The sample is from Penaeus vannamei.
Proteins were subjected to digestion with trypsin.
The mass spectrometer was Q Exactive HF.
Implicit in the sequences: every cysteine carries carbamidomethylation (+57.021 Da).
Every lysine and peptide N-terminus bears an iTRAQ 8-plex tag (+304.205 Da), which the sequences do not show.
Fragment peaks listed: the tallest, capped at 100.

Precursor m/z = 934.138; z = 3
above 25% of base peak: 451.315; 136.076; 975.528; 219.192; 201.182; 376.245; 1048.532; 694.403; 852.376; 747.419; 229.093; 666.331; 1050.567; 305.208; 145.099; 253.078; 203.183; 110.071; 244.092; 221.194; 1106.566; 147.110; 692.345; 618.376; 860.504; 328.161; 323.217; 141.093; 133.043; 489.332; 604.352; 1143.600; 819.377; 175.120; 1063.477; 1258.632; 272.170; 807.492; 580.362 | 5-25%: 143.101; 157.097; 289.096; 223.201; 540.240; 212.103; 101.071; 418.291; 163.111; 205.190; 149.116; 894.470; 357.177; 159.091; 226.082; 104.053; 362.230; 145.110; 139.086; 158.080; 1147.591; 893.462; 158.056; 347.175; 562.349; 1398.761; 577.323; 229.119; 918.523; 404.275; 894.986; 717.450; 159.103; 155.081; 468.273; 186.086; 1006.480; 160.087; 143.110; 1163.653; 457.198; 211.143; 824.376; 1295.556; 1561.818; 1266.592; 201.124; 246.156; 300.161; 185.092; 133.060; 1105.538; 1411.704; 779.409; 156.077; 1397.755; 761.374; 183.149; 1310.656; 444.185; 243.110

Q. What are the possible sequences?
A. ALEEIDMCQNEIDQLNEK
Estimated confidence: secure, 99%
Close rivals: none close

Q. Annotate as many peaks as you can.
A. {"Q immonium": 101.07, "M immonium": 104.05, "C(cam) immonium": 133.04, "int NEI": 357.18, "b1": 376.25, "y1": 451.32, "y5^2": 468.27, "b2": 489.33, "y2-H2O": 562.35, "y2": 580.36, "b3": 618.38, "y3": 694.40, "b4": 747.42, "y4": 807.49, "b5": 860.50, "y5-NH3": 918.52, "b6": 975.53, "y6": 1050.57, "b7": 1106.57, "y7": 1163.65, "b8": 1266.59}

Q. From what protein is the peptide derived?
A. Protein SET (C7M84_014680, A0A423SSR6), residues 33 to 50.